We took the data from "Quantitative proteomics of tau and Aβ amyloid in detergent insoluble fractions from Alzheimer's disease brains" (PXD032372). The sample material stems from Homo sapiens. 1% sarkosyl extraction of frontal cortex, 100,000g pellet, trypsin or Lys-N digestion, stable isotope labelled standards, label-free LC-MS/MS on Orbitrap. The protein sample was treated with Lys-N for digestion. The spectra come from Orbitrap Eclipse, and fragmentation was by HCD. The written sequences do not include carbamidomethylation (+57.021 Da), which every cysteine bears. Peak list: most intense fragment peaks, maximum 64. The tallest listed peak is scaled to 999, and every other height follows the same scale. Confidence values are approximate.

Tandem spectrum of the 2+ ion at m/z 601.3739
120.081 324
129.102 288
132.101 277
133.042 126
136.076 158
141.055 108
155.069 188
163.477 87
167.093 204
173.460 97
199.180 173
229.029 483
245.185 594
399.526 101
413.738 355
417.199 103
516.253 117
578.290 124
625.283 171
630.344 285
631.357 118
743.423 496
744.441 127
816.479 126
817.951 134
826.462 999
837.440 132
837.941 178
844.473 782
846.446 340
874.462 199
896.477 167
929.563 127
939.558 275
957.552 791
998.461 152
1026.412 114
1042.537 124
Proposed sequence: KLSSDVLTLLI
Assignment confidence: 99%
PTMs: none | Elemental formula: C55H100N12O17 | Calculated monoisotopic mass: 1200.7329 Da | Precursor error: +0.3 ppm | Intensity explained: 50% | Protein match: Lon protease homolog, mitochondrial (LONP1, P36776) | Residues: 690-700 | Organism: Homo sapiens | Neutral mass: 1200.733 Da | Residues whose order the peaks leave open: K1-V6
Peak annotations: 132.101 is y1, 245.185 is y2, 630.344 is b6, 743.423 is b7, 844.473 is b8, 957.552 is b9, 826.462 is b8-H2O, 413.738 is b8-H2O 2+, 816.479 is a8, 929.563 is a9